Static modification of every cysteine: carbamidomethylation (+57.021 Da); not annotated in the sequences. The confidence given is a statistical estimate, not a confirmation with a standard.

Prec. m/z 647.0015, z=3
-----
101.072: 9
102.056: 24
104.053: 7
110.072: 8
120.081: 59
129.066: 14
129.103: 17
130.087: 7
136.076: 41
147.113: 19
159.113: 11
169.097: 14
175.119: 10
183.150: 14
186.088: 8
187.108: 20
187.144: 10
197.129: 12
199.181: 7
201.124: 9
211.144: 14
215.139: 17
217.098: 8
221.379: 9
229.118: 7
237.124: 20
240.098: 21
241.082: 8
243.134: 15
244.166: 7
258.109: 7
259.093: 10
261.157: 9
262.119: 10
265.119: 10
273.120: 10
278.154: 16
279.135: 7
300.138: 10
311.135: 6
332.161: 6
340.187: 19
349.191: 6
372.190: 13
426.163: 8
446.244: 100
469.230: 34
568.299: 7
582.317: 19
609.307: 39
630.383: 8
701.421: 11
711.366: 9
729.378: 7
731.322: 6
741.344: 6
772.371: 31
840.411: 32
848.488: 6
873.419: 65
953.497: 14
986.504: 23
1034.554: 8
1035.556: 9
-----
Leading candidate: VSGQPLEEIITYYPAMK
Match confidence: confident
Intensity explained: 73%; Bonds covered: 12 of 16; Protein: Prostaglandin E synthase 2 (PTGES2, Q9H7Z7); Location: 177-193; Order taken from the database: V1-S2, G3-Q4, P5-E7
Peak labels:
| m/z | ion |
|---|---|
| 101.072 | immonium Q |
| 102.056 | immonium E |
| 104.053 | immonium M |
| 129.103 | y1-H2O |
| 130.087 | y1-NH3 |
| 136.076 | immonium Y |
| 147.113 | y1 |
| 159.113 | a2 |
| 169.097 | b2-H2O |
| 183.150 | int PL-CO |
| 186.088 | int GQ |
| 187.108 | b2 |
| 187.144 | int IT-CO |
| 197.129 | int IT-H2O |
| 211.144 | int PL |
| 215.139 | int IT |
| 237.124 | int TY-CO |
| 241.082 | int EE-H2O |
| 243.134 | int LE |
| 259.093 | int EE |
| 265.119 | int TY |
| 273.120 | int SGQ |
| 278.154 | y2 |
| 300.138 | int PAM |
| 332.161 | y3-NH3 |
| 340.187 | int PLE |
| 349.191 | y3 |
| 372.190 | b4 |
| 446.244 | y4 |
| 469.230 | int PLEE |
| 582.317 | int PLEEI |
| 609.307 | y5 |
| 711.366 | b7 |
| 772.371 | y6 |
| 840.411 | b8 |
| 873.419 | y7 |
| 953.497 | b9 |
| 986.504 | y8 |

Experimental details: Sample source (organism): Homo sapiens. Recorded for this sample: material: kidney tissue; method: LC-MS/MS, Q Exactive HF. MS/MS fragmentation: HCD.